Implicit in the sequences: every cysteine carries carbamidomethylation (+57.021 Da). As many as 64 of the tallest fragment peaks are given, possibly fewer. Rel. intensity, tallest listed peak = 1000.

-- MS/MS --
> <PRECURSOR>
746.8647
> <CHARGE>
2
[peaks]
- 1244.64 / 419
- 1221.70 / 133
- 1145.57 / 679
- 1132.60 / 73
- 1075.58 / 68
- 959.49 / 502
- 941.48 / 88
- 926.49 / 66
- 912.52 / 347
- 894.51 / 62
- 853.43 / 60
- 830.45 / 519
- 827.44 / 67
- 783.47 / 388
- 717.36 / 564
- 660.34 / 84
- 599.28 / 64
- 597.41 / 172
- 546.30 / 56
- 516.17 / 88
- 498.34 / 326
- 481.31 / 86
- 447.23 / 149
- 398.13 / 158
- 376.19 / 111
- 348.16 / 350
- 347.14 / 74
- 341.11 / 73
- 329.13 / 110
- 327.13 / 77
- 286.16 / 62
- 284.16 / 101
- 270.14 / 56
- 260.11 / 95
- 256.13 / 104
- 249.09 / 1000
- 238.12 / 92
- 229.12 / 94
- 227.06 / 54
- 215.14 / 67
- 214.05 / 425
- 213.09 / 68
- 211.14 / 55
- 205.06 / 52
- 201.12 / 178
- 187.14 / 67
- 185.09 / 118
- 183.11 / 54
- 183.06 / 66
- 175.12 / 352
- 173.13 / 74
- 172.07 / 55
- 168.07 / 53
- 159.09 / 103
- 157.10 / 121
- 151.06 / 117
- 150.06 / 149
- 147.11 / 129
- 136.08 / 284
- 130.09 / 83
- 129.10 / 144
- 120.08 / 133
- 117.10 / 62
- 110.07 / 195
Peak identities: 175.12 y1; 376.19 y4; 447.23 y5; 546.30 y6; 660.34 y7; 717.36 y8; 830.45 y9; 959.49 y10; 1145.57 y11; 1244.64 y12; 249.09 b2; 348.16 b3; 941.48 y10-H2O; 185.09 b2-CH4SO; 284.16 b3-CH4SO; 599.28 b5-CH4SO; 172.07 GN internal; 286.16 VW internal; 159.09 imm W
Sequence: TM[+15.9949]VWELGNVAGGSR
Confidence in the match: very strong, 99%
Share of listed intensity explained: 49%
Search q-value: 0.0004

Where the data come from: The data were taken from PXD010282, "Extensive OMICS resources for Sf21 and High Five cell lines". Species in the dataset: Spodoptera frugiperda and Trichoplusia ni. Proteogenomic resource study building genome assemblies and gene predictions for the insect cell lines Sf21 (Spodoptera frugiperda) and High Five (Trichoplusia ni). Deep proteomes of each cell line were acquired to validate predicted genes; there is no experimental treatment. Experimental condition: strain: Sf21; material: cells; extract: tryptic peptides, high pH reversed-phase prefractionated; method: MaxQuant Andromeda peak list, HCD FTMS. Protease for the digest: trypsin. These are deconvoluted peaks, so an ion of higher charge, the precursor included, can appear at its 1+ m/z.